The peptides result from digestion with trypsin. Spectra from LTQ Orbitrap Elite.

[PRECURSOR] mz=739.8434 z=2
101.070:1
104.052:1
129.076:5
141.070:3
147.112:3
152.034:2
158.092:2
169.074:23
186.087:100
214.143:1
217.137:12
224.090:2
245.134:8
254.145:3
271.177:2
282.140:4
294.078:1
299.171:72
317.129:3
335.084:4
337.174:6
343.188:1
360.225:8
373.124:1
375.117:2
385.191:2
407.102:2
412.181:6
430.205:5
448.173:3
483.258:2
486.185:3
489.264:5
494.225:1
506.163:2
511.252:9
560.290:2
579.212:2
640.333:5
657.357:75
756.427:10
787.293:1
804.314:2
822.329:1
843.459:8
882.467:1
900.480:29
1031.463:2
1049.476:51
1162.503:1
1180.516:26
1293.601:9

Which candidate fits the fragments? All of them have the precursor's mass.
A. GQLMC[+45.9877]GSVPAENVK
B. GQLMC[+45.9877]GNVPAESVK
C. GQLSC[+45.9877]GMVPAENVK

A, GQLMC[+45.9877]GSVPAENVK. Count the b and y ions that match: 14 for A, 10 for B and 10 for C.

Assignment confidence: very strong
Peak identities: imm(Q) = 101.070; imm(M) = 104.052; y1 = 147.112; a2 = 158.092; b2 = 186.087; internal-LM-28 = 217.137; internal-LM = 245.134; a3 = 271.177; b3 = 299.171; y3 = 360.225; internal-PAEN = 412.181; y4 = 489.264; internal-PAENV = 511.252; b5 = 579.212; y6-17 = 640.333; y6 = 657.357; y7 = 756.427; b8-18 = 804.314; b8 = 822.329; y8 = 843.459; y9-18 = 882.467; y9 = 900.480; y10-18 = 1031.463; y10 = 1049.476; y11-18 = 1162.503; y11 = 1180.516; y12 = 1293.601